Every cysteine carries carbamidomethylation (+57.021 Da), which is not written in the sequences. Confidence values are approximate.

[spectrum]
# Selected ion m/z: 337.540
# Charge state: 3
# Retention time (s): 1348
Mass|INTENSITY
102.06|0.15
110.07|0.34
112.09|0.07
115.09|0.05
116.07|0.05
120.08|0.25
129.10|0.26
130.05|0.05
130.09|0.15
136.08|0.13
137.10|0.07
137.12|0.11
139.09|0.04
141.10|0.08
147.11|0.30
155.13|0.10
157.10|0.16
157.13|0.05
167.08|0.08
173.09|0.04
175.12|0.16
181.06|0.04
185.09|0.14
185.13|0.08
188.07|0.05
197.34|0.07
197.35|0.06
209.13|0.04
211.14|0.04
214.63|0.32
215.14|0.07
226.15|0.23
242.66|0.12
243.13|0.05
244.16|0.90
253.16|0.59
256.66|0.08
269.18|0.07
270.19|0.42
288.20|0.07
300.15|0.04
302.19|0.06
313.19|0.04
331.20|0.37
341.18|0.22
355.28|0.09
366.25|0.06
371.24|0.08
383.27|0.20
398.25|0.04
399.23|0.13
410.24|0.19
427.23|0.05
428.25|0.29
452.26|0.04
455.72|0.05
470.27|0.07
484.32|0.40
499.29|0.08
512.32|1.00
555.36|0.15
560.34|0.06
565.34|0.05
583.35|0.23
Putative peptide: LRLEAPSPK
Posterior probability: 90%
PTMs: none; Theoretical neutral mass: 1009.5920 Da; Intensity explained: 73%; Protein's organism: Homo sapiens; Residues the ladder does not order: L1-R2
Matched peaks:
ion	m/z
y1	147.11
y2	244.16
y3	331.20
y4	428.25
y4++	214.63
y5	499.29
b2	270.19
b3	383.27
b4	512.32
b4++	256.66
b5	583.35
y1-H2O	129.10
y1-NH3	130.09
y2-H2O	226.15
y3-H2O	313.19
y3-H2O++	157.10
y4-H2O	410.24
b2-NH3	253.16
b3-NH3	366.25
b5-H2O	565.34
a3	355.28
a4	484.32
a5	555.36
PS-H2O internal	167.08
PS internal	185.09
LE-CO internal	215.14
LE internal	243.13
RLE internal	399.23
RLEA internal	470.27
immonium E	102.06
immonium R-NH3	112.09

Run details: The biological material was derived from Homo sapiens. Experimental condition: strain: HEK293; material: cells; extract: total proteome; method: SILAC labelling; fraction: 13. The peptides come from proteins digested with trypsin. The fragmentation method was HCD.